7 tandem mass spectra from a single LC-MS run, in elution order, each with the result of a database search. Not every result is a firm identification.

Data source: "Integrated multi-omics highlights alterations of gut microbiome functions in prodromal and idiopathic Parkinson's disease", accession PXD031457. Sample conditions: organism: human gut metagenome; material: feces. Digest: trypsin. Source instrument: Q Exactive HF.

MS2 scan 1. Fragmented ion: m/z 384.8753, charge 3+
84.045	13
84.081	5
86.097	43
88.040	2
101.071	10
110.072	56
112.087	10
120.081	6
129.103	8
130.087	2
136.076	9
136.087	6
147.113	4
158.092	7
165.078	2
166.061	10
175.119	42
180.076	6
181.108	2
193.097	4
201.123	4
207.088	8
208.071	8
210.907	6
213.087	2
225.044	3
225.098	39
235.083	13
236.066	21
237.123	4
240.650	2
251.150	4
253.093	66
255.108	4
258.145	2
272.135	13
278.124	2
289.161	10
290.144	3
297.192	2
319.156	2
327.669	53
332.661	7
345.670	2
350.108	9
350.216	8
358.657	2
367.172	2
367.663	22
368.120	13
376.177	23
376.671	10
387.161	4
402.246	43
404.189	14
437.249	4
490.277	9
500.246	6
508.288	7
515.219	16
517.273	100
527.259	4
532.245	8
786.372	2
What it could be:
1. VIHSALQNDR (98%)
Formula: C48H81N17O16
Fragment ions: 175.119 = y1 | 290.144 = y2 | 404.189 = y3 | 532.245 = y4 | 350.216 = b3 | 437.249 = b4 | 508.288 = b5 | 158.092 = y1-NH3 | 272.135 = y2-H2O | 387.161 = y3-NH3 | 515.219 = y4-NH3 | 786.372 = y7-NH3 | 490.277 = b5-H2O | 84.045 = Imm-Q-NH3 | 86.097 = Imm-L/I | 88.040 = Imm-D | 101.071 = Imm-Q | 110.072 = Imm-H | 112.087 = Imm-R-NH3

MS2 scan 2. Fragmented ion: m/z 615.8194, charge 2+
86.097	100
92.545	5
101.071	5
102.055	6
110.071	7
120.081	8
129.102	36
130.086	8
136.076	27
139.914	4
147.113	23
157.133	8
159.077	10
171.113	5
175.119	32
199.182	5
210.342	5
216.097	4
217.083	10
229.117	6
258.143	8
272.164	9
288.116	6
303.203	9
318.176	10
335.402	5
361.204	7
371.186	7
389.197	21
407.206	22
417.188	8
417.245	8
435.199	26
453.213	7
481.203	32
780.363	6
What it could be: none found

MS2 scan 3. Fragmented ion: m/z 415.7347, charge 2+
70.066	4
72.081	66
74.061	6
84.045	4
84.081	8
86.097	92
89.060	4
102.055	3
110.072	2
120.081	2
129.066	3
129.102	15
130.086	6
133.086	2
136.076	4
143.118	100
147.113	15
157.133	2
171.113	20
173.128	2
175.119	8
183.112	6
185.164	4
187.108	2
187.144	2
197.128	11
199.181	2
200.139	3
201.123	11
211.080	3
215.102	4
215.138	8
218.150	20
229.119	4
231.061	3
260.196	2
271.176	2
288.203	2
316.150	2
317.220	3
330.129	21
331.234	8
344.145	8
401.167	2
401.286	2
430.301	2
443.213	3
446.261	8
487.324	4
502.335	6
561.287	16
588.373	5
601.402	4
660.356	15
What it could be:
1. AVVDEVAK (95%)
Formula: C36H63N9O13
Fragment ions: 147.113 = y1 | 218.150 = y2 | 317.220 = y3 | 446.261 = y4 | 561.287 = y5 | 660.356 = y6 | 171.113 = b2 | 129.102 = y1-H2O | 130.086 = y1-NH3 | 200.139 = y2-H2O | 201.123 = y2-NH3 | 143.118 = a2 | 187.108 = internal VD-CO | 215.102 = internal VD | 229.119 = internal EV | 344.145 = internal VDE | 443.213 = internal VVDE | 72.081 = Imm-V | 84.045 = Imm-E-H2O | 84.081 = Imm-K-NH3 | 102.055 = Imm-E

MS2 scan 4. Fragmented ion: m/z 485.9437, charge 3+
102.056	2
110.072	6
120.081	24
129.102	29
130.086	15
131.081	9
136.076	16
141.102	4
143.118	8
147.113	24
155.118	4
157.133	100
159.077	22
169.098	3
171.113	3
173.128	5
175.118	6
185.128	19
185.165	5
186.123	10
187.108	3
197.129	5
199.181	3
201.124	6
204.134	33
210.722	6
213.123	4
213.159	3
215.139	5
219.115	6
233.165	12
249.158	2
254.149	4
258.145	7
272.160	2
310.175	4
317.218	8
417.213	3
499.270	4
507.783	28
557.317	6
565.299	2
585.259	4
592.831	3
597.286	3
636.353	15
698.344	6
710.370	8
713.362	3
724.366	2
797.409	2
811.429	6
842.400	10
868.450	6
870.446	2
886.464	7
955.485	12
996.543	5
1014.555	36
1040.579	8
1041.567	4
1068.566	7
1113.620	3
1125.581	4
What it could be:
1. AISAVPSRDELLGK (99%)
Formula: C63H110N18O21
Fragment ions: 147.113 = y1 | 204.134 = y2 | 317.218 = y3 | 1014.555 = y9 | 507.783 = y9++ | 1113.620 = y10 | 557.317 = y10++ | 592.831 = y11++ | 636.353 = y12++ | 185.128 = b2 | 272.160 = b3 | 129.102 = y1-H2O | 130.086 = y1-NH3 | 186.123 = y2-H2O | 187.108 = y2-NH3 | 996.543 = y9-H2O | 499.270 = y9-NH3++ | 254.149 = b3-H2O | 157.133 = a2 | 131.081 = internal SA-CO | 143.118 = internal AV-CO | 159.077 = internal SA | 171.113 = internal AV | 173.128 = internal IS-CO | 197.129 = internal VP | 201.124 = internal IS | 258.145 = internal SAV | 585.259 = internal PSRDE | 698.344 = internal PSRDEL | 102.056 = Imm-E

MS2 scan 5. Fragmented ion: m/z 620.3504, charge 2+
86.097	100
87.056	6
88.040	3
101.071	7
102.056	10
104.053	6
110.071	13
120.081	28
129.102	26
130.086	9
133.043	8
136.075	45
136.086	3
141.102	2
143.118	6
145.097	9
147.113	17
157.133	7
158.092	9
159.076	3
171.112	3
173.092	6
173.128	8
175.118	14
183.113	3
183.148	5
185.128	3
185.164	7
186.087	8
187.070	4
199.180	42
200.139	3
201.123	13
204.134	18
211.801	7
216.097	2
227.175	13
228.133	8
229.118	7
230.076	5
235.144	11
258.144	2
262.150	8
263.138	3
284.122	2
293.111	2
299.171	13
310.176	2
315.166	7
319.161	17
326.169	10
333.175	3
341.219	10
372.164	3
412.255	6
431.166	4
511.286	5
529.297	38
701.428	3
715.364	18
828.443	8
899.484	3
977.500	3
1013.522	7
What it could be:
1. IINALGEPIDGK (98%)
Formula: C55H94N14O18
Fragment ions: 147.113 = y1 | 204.134 = y2 | 319.161 = y3 | 529.297 = y5 | 715.364 = y7 | 828.443 = y8 | 899.484 = y9 | 1013.522 = y10 | 227.175 = b2 | 341.219 = b3 | 412.255 = b4 | 129.102 = y1-H2O | 130.086 = y1-NH3 | 511.286 = y5-H2O | 199.180 = a2 | 143.118 = internal LG-CO | 157.133 = internal AL-CO | 158.092 = internal NA-CO | 159.076 = internal GE-CO | 171.112 = internal LG | 185.128 = internal AL | 186.087 = internal NA | 187.070 = internal GE | 200.139 = internal IN-CO | 201.123 = internal ID-CO | 228.133 = internal IN | 229.118 = internal ID | 284.122 = internal GEP | 299.171 = internal INA | 326.169 = internal PID | 86.097 = Imm-L/I | 87.056 = Imm-N | 88.040 = Imm-D | 102.056 = Imm-E

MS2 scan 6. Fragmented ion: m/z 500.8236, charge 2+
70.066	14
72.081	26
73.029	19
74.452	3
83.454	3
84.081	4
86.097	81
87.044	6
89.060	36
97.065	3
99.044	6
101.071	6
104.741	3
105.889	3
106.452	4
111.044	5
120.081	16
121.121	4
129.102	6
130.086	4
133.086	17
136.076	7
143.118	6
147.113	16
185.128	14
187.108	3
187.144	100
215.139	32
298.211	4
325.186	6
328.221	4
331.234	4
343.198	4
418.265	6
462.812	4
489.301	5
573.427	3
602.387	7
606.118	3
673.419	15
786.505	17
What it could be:
1. TLALLASAIK (80%)
2. TLLALASAIK (10%)
The order of two neighbouring residues is in doubt.
Fragment ions (best match): 147.113 = y1 | 331.234 = y3 | 418.265 = y4 | 489.301 = y5 | 602.387 = y6 | 786.505 = y8 | 215.139 = b2 | 129.102 = y1-H2O | 130.086 = y1-NH3 | 187.144 = a2 | 185.128 = internal LA | 298.211 = internal LAL | 343.198 = internal LASA | 84.081 = Imm-K-NH3 | 86.097 = Imm-L/I

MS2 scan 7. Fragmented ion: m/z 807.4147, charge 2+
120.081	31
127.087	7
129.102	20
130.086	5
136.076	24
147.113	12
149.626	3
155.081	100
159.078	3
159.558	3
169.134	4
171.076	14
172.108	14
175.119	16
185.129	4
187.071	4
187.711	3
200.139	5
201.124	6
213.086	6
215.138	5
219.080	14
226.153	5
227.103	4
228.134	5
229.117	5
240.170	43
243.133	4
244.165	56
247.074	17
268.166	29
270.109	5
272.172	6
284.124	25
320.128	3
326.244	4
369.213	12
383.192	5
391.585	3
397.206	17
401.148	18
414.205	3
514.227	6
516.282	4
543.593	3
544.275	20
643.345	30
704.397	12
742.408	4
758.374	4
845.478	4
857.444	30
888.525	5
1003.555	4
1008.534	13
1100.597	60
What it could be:
1. DMPGIPDAIFVVDPK (95%)
Formula: C74H116N16O22S
Fragment ions: 147.113 = y1 | 244.165 = y2 | 704.397 = y6 | 888.525 = y8 | 1100.597 = y10 | 247.074 = b2 | 401.148 = b4 | 129.102 = y1-H2O | 130.086 = y1-NH3 | 226.153 = y2-H2O | 219.080 = a2 | 268.166 = internal PGI | 284.124 = internal PDA | 383.192 = internal GIPD | 397.206 = internal IPDA | 544.275 = internal PDAIF | 643.345 = internal PDAIFV | 120.081 = Imm-F